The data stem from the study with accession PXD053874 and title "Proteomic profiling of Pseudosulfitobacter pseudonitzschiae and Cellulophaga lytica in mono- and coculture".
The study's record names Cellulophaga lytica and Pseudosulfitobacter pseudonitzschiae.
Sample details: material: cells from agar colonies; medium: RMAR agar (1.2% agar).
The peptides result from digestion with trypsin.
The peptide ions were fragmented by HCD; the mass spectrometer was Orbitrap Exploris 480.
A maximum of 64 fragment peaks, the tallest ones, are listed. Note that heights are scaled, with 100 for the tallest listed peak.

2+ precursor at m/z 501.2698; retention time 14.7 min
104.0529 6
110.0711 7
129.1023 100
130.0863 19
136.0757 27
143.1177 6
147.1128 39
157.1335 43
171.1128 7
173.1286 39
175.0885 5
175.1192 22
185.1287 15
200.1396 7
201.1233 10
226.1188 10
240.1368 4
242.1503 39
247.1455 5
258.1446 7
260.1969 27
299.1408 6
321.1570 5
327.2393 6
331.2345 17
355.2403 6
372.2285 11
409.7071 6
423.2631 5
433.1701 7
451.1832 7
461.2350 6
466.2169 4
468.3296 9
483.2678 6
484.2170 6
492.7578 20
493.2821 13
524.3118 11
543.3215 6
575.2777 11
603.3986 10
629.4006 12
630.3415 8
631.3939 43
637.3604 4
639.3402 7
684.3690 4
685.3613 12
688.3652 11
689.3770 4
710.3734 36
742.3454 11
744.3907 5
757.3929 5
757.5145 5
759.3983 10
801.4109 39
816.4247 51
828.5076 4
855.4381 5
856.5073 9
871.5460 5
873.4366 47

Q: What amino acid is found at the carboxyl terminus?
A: Lysine (K)

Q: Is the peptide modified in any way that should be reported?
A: No modifications to list.

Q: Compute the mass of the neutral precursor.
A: 1000.525 Da, the result of (m/z minus 1.00728) times 2.

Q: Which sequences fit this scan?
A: KYADTYLK 0.99

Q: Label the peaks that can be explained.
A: {"129.1023": "y1-H2O+", "130.0863": "y1-NH3+", "136.0757": "Imm-Y", "147.1128": "y1+", "260.1969": "y2+", "423.2631": "y3+", "451.1832": "int YADT", "492.7578": "parent-NH3++", "524.3118": "y4+", "639.3402": "y5+", "710.3734": "y6+", "742.3454": "b6+", "855.4381": "b7+", "873.4366": "y7+"}
Another precursor seems to contribute: SLGNSPDALK, charge 2, m/z 501.27; its peaks: b2+ 201.1233, b3+ 258.1446, y3+ 331.2345, y7+ 744.3907, y8+ 801.4109